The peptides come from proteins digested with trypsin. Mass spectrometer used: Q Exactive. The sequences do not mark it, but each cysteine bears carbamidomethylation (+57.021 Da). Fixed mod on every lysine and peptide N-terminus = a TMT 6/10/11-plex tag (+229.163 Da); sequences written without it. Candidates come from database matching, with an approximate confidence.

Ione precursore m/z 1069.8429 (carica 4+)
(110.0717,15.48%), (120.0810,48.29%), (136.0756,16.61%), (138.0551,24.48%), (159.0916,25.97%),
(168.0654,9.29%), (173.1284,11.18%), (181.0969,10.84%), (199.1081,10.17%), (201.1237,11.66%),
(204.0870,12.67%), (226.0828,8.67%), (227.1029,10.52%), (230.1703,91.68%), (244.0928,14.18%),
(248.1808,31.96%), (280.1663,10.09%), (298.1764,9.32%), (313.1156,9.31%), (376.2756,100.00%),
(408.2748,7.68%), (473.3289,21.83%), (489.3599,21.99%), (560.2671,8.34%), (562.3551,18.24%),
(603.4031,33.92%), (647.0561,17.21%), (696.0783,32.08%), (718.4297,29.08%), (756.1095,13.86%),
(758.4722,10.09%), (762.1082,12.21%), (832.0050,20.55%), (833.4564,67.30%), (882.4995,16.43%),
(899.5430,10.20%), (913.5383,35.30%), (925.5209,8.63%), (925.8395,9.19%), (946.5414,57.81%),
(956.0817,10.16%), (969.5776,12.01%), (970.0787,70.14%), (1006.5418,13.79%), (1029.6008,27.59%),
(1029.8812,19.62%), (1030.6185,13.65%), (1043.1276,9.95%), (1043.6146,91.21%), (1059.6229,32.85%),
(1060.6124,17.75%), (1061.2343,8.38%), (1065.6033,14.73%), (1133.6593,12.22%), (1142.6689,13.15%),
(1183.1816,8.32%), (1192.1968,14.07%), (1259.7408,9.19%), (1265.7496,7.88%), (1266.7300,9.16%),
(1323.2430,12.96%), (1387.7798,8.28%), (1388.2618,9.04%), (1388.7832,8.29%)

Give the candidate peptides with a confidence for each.
1. LKDVDKEFYLFPTVFDENESLLLDDNIK (0.99)

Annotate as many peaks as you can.
376.2756 is y1 | 489.3599 is y2 | 603.4031 is y3 | 718.4297 is y4 | 833.4564 is y5 | 946.5414 is y6 | 1059.6229 is y7 | 1259.7408 is y9 | 1388.7832 is y10 | 408.2748 is b3++ | 758.4722 is b7++ | 832.0050 is b8++ | 913.5383 is b9++ | 970.0787 is b10++ | 647.0561 is b10+++ | 1043.6146 is b11++ | 696.0783 is b11+++ | 1142.6689 is b13++ | 762.1082 is b13+++ | 1192.1968 is b14++ | 1323.2430 is b16++ | 882.4995 is b16+++ | 925.5209 is b17+++ | 1006.5418 is b19+++ | 1133.6593 is b13-H2O++ | 173.1284 is internal TV-CO | 181.0969 is internal PT-H2O | 199.1081 is internal PT | 201.1237 is internal TV | 226.0828 is internal EN-H2O | 244.0928 is internal EN | 280.1663 is internal PTV-H2O | 298.1764 is internal PTV | 120.0810 is Imm-F | 136.0756 is Imm-Y | 230.1703 is intact tag

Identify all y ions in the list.
y1, y2, y3, y4, y5, y6, y7, y9 and y10.

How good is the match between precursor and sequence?
We calculate m/z 1069.8417, so the error is +1.1 ppm.